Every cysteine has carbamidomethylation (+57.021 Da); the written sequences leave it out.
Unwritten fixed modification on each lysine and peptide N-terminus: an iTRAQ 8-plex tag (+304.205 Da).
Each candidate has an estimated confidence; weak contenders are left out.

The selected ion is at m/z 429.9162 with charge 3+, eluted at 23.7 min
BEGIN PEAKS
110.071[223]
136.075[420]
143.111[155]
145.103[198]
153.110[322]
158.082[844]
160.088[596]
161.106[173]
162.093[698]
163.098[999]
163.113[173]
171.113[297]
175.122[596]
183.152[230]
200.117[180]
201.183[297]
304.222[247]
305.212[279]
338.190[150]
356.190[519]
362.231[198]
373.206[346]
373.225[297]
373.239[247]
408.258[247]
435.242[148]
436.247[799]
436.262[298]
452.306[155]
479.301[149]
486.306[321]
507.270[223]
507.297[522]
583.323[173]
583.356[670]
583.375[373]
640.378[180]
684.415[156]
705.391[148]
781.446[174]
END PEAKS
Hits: {"MAPTPIPTR": 0.99}
Formula: C50[13C]7H98N15[15N]O15S
Theoretical neutral mass: 1286.7323 Da
Precursor mass error: -4.3 ppm
Share of listed intensity explained: 36%
Backbone bonds with an ion: 7 of 8
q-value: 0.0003
Protein: ADF-H domain-containing protein (DBN1, A0ABI7Y6Y9)
Peaks accounted for:
436.25 b1
583.36 y5
175.12 y1
507.30 b2
356.19 y3-NH3
486.31 y4
373.23 y3
305.21 cleaved tag
408.26 a1
781.45 y7
684.42 y6
479.30 a2
705.39 b4

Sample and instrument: The sample was taken from Felis catus. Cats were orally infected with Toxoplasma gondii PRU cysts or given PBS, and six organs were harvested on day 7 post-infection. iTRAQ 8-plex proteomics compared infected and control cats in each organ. Sample details: time: 7 days post-infection. The proteins were cleaved with trypsin. Acquisition instrument: TripleTOF 5600.